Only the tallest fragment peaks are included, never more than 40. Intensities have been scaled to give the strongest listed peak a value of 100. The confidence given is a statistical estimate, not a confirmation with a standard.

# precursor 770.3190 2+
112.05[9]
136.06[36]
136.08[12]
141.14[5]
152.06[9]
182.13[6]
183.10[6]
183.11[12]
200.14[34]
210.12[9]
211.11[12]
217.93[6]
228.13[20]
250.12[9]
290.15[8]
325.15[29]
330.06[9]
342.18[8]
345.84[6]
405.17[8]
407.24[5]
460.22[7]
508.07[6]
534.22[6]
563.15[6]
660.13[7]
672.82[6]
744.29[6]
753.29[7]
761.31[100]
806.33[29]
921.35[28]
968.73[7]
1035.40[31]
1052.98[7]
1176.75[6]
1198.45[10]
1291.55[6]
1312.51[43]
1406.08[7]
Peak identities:
290.15 y2
405.17 y3
534.22 y4
806.33 y7
921.35 y8
1035.40 y9
1198.45 y10
1312.51 y11
228.13 b2
342.18 b3
210.12 b2-H2O
211.11 b2-NH3
325.15 b3-NH3
200.14 a2
761.31 precursor-H2O^2
136.08 imm(Y)
Possible peptides:
1. QVNYNDGSQEDRD | 0.99
Modified residues: none; Molecular formula: C60H90N20O28; Calculated monoisotopic mass: 1538.6233 Da; Error: +0.1 ppm; Bond coverage: 8 of 12; Precursor neutral mass: 1538.623 Da; Order taken from the database: Q1-V2, G7-Q9, R12-D13

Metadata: Material from Homo sapiens was analysed. Conditions of this sample: strain: U2OS; material: cells; time: 2 h; extract: TiO2 phosphopeptide enrichment; method: SILAC; Q Exactive; fraction: TiO2 round 1, SCX fraction 02. The data were collected using HCD fragmentation.